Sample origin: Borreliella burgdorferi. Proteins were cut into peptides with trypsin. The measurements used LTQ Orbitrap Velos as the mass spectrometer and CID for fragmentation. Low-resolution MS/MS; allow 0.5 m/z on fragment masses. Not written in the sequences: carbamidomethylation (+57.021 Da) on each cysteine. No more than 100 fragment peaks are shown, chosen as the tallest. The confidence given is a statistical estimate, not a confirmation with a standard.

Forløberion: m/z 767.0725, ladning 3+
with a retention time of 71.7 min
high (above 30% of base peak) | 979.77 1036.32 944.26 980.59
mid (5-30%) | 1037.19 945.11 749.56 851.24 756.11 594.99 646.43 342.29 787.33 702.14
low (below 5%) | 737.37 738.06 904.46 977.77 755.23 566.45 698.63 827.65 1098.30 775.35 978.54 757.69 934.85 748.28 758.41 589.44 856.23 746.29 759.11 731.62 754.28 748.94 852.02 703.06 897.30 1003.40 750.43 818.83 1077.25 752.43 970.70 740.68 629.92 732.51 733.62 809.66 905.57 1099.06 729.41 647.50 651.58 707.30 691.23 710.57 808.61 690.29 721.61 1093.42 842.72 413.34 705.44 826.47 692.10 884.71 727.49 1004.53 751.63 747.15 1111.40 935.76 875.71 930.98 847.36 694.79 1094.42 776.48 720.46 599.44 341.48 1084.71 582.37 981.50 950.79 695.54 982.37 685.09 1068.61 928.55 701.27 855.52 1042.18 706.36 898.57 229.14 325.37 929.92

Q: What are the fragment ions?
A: 589.44: y7; 646.43: y8 +G; 775.35: y9 +E; 904.46: y10 +E; 1003.40: y11 +V; 566.45: y12^2+ +K; 594.99: y13^2+ +G; 702.14: y15^2+ +TL; 737.37: y16^2+ +A; 851.24: y18^2+ +QV; 944.26: y19^2+ +W; 979.77: y20^2+ +A; 1036.32: y21^2+ +I; 342.29: b3 +NNI; 698.63: b13^2+; 827.65: b15^2+ +EE; 856.23: b16^2+ +G; 1077.25: b22^2+; 758.41: y9-17; 647.50: y8 iso1; 776.48: y9 iso1; 905.57: y10 iso1; 1004.53: y11 iso1

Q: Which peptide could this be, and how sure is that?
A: NNIAWQVATLGKVEEGGGGTVAK (near certain)

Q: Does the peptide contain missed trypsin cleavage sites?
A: Cleavage was missed after K12, for a total of 1.

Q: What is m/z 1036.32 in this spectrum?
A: That peak, m/z 1036.32, is y21^2+: the last 21 residues (IAWQVATLGKVEEGGGGTVAK), charge 2+.

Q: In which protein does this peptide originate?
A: Probable M18 family aminopeptidase 1 (apeA, P0C925), residues 392 to 414.